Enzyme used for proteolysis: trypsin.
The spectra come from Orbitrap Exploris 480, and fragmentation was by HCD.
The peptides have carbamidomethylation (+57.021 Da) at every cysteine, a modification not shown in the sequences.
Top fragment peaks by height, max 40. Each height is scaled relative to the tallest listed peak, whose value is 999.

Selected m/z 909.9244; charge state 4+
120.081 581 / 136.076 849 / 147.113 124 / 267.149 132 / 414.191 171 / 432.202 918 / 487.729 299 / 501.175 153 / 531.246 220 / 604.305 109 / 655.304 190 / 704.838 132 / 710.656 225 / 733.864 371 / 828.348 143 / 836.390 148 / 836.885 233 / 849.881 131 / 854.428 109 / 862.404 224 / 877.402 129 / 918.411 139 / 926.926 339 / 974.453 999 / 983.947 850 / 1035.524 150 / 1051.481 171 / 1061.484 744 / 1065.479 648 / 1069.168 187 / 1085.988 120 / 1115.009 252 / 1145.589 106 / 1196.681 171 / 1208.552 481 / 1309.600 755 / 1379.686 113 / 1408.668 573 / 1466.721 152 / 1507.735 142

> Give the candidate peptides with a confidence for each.
1) FFHPEARFISFSPCENYVVTFSPTGDRGEDK	0.99

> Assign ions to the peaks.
[(147.113, "y1"), (604.305, "y5"), (877.402, "y8"), (974.453, "y9"), (487.729, "y9^2"), (1061.484, "y10"), (531.246, "y10^2"), (1208.552, "y11"), (1309.600, "y12"), (655.304, "y12^2"), (1408.668, "y13"), (704.838, "y13^2"), (1507.735, "y14"), (1085.988, "y19^2"), (1069.168, "y28^3"), (836.390, "y29^4"), (432.202, "b3"), (1145.589, "b9"), (1379.686, "b11"), (1466.721, "b12"), (733.864, "b12^2"), (862.404, "b14^2"), (926.926, "b15^2"), (983.947, "b16^2"), (1065.479, "b17^2"), (710.656, "b17^3"), (1115.009, "b18^2"), (414.191, "b3-H2O"), (918.411, "b15-NH3^2"), (267.149, "a2"), (501.175, "internal PCEN"), (120.081, "imm F"), (136.076, "imm Y")]